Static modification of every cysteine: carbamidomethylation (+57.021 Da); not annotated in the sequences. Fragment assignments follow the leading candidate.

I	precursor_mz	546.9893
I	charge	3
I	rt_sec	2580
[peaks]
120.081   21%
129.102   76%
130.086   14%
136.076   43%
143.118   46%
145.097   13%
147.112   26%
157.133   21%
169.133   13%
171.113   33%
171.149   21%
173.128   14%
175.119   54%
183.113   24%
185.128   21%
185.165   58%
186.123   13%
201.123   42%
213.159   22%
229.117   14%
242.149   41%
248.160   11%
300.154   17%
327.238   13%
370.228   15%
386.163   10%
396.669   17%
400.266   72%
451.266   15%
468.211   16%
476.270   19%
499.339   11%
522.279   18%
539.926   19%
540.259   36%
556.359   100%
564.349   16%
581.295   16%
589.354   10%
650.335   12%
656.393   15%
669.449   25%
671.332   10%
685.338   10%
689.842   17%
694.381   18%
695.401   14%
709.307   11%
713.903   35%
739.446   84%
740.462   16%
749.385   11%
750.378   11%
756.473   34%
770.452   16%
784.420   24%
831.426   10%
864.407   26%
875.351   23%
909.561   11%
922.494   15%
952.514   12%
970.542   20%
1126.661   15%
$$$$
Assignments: {"175.119": "y1", "185.165": "a2", "213.159": "b2", "370.228": "y7-NH3(2+)", "400.266": "y3", "476.270": "y14(3+)", "499.339": "y4", "556.359": "y5", "656.393": "y13(2+)", "669.449": "y6", "713.903": "y14(2+)", "739.446": "y7-NH3", "756.473": "y7", "770.452": "y15(2+)", "784.420": "b8", "952.514": "b10-H2O", "1126.661": "y11"}
Sequences that fit: {"VLDGKGVDVSLGVPKR": "99%"}
Matched intensity: 39%; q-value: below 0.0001; Protein's organism: Nasonia vitripennis; Precursor neutral mass: 1637.946 Da; Order not fixed by the main ion series: G4-K5, G6-D8, P14-K15

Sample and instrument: The analysed material came from Nasonia vitripennis. Cleavage enzyme: trypsin. The peptides were measured on Q Exactive HF.